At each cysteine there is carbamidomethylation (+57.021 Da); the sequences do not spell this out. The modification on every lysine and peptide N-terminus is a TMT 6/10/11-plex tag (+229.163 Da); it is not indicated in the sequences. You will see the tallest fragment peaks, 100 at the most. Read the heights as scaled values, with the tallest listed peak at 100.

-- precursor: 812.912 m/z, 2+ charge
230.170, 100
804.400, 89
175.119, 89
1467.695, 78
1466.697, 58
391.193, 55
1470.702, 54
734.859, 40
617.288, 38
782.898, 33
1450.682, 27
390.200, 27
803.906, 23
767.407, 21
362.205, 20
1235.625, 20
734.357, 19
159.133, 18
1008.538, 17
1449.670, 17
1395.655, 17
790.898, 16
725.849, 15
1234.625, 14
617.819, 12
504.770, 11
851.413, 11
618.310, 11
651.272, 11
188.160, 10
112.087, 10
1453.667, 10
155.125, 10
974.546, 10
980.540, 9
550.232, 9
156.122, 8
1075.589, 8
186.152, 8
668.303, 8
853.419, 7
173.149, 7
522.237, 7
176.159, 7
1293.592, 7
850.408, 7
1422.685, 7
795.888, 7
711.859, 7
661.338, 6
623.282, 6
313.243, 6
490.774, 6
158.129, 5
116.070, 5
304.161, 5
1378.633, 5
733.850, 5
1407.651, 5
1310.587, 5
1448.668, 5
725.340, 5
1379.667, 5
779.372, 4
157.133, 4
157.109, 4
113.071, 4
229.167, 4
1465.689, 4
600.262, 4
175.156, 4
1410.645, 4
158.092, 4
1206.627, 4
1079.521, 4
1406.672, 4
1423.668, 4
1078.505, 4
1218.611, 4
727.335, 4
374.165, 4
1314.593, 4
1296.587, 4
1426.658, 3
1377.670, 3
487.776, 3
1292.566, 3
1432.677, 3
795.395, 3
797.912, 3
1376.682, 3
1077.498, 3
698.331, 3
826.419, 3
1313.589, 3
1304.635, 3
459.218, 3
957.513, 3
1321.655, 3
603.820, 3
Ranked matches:
#1 CCTKPESER, probability 0.99
Elemental formula: C60[13C]8H115N17[15N]2O22S2
Calculated monoisotopic mass: 1623.8115 Da
Neutral mass: 1623.809 Da
Peaks accounted for: [(112.087, "R-NH3 immonium"), (157.109, "y1-H2O+"), (158.092, "y1-NH3+"), (175.119, "y1+"), (230.170, "tag ion"), (304.161, "y2+"), (362.205, "a1+"), (374.165, "y3-NH3+"), (390.200, "b1+"), (391.193, "y3+"), (487.776, "y6++"), (504.770, "b4++"), (522.237, "a2+"), (550.232, "b2+"), (600.262, "y5-NH3+"), (617.288, "y5+"), (617.819, "b6++"), (618.310, "y8++"), (623.282, "a3+"), (651.272, "b3+"), (661.338, "b7++"), (725.849, "b8++"), (803.906, "prec-H2O++"), (804.400, "prec-NH3++"), (957.513, "y6-NH3+"), (974.546, "y6+"), (980.540, "a4+"), (1008.538, "b4+"), (1075.589, "y7+"), (1206.627, "a6+"), (1218.611, "y8-NH3+"), (1234.625, "b6+"), (1235.625, "y8+"), (1304.635, "b7-NH3+"), (1321.655, "b7+"), (1432.677, "b8-H2O+")]

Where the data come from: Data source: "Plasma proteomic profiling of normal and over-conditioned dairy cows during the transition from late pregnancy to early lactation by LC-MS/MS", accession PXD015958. The sample comes from Bos taurus. The study asks how the plasma proteome of dairy cows changes during the transition from late pregnancy to early lactation, and whether it differs between over-conditioned (high body condition score) and normal cows. Plasma from 5 cows per group at days -49, +7 and +21 relative to calving was measured by TMT 10plex quantitative proteomics, with a pooled internal standard in each plex. Experimental condition: strain: Holstein; material: blood plasma. Digest: trypsin. Instrument for these spectra: Q Exactive Plus.